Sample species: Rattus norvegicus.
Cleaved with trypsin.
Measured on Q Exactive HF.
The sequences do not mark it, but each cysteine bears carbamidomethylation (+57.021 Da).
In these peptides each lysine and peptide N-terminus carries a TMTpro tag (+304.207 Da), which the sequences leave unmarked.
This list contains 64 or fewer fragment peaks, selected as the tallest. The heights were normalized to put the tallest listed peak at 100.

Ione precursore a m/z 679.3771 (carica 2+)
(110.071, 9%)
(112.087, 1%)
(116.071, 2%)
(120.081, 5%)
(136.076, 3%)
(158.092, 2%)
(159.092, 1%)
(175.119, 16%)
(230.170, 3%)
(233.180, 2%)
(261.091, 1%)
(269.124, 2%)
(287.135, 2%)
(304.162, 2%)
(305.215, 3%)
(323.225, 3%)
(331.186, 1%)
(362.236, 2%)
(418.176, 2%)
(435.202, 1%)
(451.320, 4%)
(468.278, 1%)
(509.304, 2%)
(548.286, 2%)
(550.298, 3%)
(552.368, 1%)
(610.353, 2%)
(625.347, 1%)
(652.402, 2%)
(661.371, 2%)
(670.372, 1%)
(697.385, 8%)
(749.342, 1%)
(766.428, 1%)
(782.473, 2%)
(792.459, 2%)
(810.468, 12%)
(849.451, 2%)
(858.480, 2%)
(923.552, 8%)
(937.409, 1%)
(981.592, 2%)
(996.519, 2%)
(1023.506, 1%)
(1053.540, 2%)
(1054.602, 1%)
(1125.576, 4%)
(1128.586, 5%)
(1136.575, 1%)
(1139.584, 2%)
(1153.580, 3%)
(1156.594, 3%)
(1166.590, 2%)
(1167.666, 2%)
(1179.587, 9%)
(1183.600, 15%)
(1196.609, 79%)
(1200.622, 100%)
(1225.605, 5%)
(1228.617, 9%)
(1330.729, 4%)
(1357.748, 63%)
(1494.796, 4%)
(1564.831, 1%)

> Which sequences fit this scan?
GFTSLLMER (99%)

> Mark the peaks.
112.087 (imm R-NH3) | 120.081 (imm F) | 158.092 (y1-NH3+) | 175.119 (y1+) | 287.135 (y2-NH3+) | 304.162 (y2+) | 305.215 (intact tag) | 331.186 (y5++) | 362.236 (b1+) | 418.176 (y3-NH3+) | 435.202 (y3+) | 509.304 (b2+) | 548.286 (y4+) | 610.353 (b3+) | 661.371 (y5+) | 670.372 (p-H2O++) | 697.385 (b4+) | 782.473 (a5+) | 792.459 (b5-H2O+) | 810.468 (b5+) | 849.451 (y7+) | 923.552 (b6+) | 996.519 (y8+) | 1054.602 (b7+) | 1357.748 (p+)

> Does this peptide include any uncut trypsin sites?
No.

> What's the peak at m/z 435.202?
m/z 435.202 is identified as y3+, representing the last 3 residues (MER), charge 1+.

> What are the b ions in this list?
b1, b2, b3, b4, b5, b6 and b7.